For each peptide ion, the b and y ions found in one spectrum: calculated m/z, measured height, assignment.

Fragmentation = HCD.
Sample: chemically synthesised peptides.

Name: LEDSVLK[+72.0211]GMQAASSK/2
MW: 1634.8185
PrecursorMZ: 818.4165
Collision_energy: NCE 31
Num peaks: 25
147.113 22 y1
234.145 14 y2
243.134 41 b2
321.177 28 y3
358.161 21 b3
390.189 1 y8 2+
392.214 28 y4
445.193 20 b4
463.251 23 y5
490.247 5 y9 2+
544.261 15 b5
546.790 8 y10 2+
591.310 15 y6
596.324 1 y11 2+
639.840 1 y12 2+
722.350 14 y7
779.372 100 y8
857.461 1 b7
979.488 60 y9
1092.572 66 y10
1191.640 8 y11
1244.619 2 b11
1278.672 5 y12
1393.699 15 y13
1522.742 1 y14

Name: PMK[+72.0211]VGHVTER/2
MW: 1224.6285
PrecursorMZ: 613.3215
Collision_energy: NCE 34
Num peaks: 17
175.119 68 y1
229.101 13 b2
304.162 8 y2
399.217 3 y7 2+
405.209 14 y3
429.217 60 b3
499.275 24 y8 2+
504.278 12 y4
528.285 10 b4
564.795 24 y9 2+
641.337 17 y5
698.358 100 y6
722.365 6 b6
797.426 80 y7
821.434 3 b7
997.543 70 y8
1128.583 34 y9

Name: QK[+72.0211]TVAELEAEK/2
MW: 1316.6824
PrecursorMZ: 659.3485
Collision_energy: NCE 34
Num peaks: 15
147.113 61 y1
276.155 26 y2
329.182 25 b2
347.193 49 y3
430.230 12 b3
476.235 22 y4
486.256 4 b8 2+
529.298 4 b4
589.319 33 y5
718.362 33 y6
789.399 100 y7
888.467 53 y8
971.504 5 b8
989.515 99 y9
1189.631 6 y10

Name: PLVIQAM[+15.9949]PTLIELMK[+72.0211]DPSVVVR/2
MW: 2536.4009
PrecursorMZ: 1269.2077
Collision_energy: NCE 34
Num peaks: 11
175.119 26 y1
211.144 39 b2
310.213 47 b3
423.297 12 b4
622.392 12 b6
656.409 100 y6
771.436 5 y7
1215.677 7 y10
1344.719 12 y11
1457.803 8 y12
1768.988 38 y15

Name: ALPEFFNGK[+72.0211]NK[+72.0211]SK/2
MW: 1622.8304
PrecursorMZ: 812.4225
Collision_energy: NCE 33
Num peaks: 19
147.113 12 y1
185.128 11 b2
234.145 22 y2
282.181 3 b3
411.224 2 b4
434.261 23 y3
533.780 2 y8 2+
548.304 37 y4
558.292 2 b5
720.362 71 y11 2+
748.420 16 y5
805.441 63 y6
876.425 2 b8
919.484 82 y7
1066.553 86 y8
1076.541 3 b9
1213.621 100 y9
1342.664 33 y10
1439.717 34 y11

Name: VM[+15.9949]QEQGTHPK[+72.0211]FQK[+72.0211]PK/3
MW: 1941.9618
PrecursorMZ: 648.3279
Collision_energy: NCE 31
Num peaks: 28
147.113 32 y1
244.166 100 y2
247.111 68 b2
375.170 10 b3
444.282 20 y3
460.266 1 y6 2+
464.203 3 b8 2+
504.212 3 b4
508.792 65 y7 2+
572.340 13 y4
577.322 15 y8 2+
612.788 4 b10 2+
627.846 9 y9 2+
632.271 30 b5
656.356 19 y10 2+
686.322 4 b11 2+
719.409 15 y5
720.386 25 y11 2+
784.907 48 y12 2+
848.936 57 y13 2+
919.525 4 y6
922.454 9 y14 2+
927.399 4 b8
1016.578 81 y7
1153.636 6 y8
1254.684 1 y9
1311.706 4 y10
1439.764 1 y11

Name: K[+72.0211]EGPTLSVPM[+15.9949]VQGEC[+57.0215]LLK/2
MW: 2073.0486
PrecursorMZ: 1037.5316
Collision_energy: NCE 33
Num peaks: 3
147.113 100 y1
330.166 56 b2
387.187 59 b3

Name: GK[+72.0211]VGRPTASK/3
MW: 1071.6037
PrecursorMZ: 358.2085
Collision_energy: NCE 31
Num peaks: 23
147.113 13 y1
234.145 8 y2
252.145 4 y5 2+
258.145 28 b2
285.672 2 b5 2+
305.182 2 y3
330.195 1 y6 2+
334.198 2 b6 2+
357.213 2 b3
358.706 47 y7 2+
384.722 1 b7 2+
406.230 1 y4
408.240 100 y8 2+
414.235 1 b4
420.240 1 b8 2+
463.756 1 b9 2+
503.282 8 y5
508.298 3 y9 2+
659.383 1 y6
716.405 3 y7
768.436 1 b7
815.473 1 y8
839.473 1 b8

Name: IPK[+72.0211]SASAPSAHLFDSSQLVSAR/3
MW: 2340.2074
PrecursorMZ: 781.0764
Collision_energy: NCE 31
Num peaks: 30
175.119 89 y1
211.144 37 b2
246.156 9 y2
333.188 16 y3
411.260 40 b3
498.292 41 b4
545.341 7 y5
560.293 64 b11 2+
569.329 4 b5
616.835 73 b12 2+
673.399 4 y6
680.354 58 y12 2+
690.370 12 b13 2+
727.398 5 b7
747.883 6 b14 2+
759.389 24 y14 2+
760.431 24 y7
807.915 86 y15 2+
847.463 83 y8
911.483 40 b9
922.469 32 y18 2+
962.490 23 y9
965.984 17 y19 2+
982.520 25 b10
1048.537 5 b20 2+
1066.043 60 y20 2+
1109.559 100 y10
1114.569 3 y21 2+
1222.643 31 y11
1430.739 4 y13

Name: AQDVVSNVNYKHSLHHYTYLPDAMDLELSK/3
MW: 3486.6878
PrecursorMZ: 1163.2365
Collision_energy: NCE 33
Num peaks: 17
147.113 10 y1
200.103 1 b2
234.145 45 y2
315.130 3 b3
347.229 24 y3
414.198 78 b4
476.271 31 y4
513.267 2 b5
600.299 2 b6
616.316 7 y11 2+
915.456 2 b16 2+
927.453 4 b9
1090.516 1 b10
1185.585 37 b20 2+
1231.624 100 y11
1442.702 8 b13
1658.798 2 y14